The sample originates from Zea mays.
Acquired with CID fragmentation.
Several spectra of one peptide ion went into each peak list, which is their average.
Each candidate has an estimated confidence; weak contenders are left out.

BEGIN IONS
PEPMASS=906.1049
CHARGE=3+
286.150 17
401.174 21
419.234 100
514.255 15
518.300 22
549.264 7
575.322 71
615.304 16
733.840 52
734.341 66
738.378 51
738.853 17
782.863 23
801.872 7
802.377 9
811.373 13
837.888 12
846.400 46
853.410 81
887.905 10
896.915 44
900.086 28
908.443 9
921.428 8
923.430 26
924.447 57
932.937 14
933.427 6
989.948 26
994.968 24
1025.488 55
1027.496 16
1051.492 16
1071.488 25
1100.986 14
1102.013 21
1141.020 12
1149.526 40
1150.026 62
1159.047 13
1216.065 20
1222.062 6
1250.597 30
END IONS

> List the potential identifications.
#1 VWDLTNPVHSTPESGATADYGVPFR (prob. 99%)

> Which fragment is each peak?
419.23 y3 | 853.41 y7 | 575.32 y5 | 734.34 y14(2+) 13C | 1150.03 y22-NH3(2+) | 924.45 y8 | 1025.49 y9 | 733.84 y14(2+) | 738.38 y6 | 846.40 b16(2+) | 896.92 b17(2+) | 1250.60 b11 | 900.09 precursor-H2O(3+) | 923.43 b18-H2O(2+) | 989.95 b19(2+) | 1071.49 b20(2+) | 518.30 y4 | 401.17 b3 | 1102.01 y21(2+) | 1216.07 y23(2+) | 286.15 b2 | 738.85 b13(2+) | 615.30 b5 | 1051.49 y20(2+) | 514.26 b4 | 1141.02 b22-NH3(2+) | 837.89 b16-NH3(2+) | 887.91 b17-H2O(2+) | 908.44 b8-NH3 | 802.38 b15-NH3(2+) | 801.87 b15-H2O(2+)